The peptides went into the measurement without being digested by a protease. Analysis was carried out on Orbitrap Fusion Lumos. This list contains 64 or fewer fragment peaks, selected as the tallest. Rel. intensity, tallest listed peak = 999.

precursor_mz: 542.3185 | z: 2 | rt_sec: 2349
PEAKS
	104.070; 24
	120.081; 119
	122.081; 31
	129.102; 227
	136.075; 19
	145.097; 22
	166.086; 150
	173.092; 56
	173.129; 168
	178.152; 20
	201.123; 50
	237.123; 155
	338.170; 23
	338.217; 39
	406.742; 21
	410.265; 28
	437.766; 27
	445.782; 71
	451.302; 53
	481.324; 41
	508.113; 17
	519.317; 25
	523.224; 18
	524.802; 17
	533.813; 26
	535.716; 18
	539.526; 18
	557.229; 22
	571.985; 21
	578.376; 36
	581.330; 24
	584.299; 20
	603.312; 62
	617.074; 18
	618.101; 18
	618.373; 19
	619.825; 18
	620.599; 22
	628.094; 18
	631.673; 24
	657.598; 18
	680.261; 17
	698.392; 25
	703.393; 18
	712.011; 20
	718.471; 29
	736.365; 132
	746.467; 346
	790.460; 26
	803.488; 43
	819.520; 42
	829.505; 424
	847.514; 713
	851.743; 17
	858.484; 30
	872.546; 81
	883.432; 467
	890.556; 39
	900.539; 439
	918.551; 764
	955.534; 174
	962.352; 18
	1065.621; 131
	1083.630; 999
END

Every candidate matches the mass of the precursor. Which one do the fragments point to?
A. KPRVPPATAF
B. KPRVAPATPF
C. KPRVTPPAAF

A, that is, KPRVPPATAF.

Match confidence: very strong
Matched peaks: prec (1083.630) | b9 (918.551) | b8 (847.514) | b9-H2O (900.539) | b8-H2O (829.505) | b7 (746.467) | y9 (955.534) | y2 (237.123) | y1 (166.086) | immonium F (120.081) | y6 (603.312) | int AT (173.092) | a8 (819.520) | b4 (481.324) | a9 (890.556) | b6(2+) (338.217) | b5 (578.376) | y8 (858.484) | a7 (718.471) | y3 (338.170) | int AT-CO (145.097) | int PRVPPA (618.373)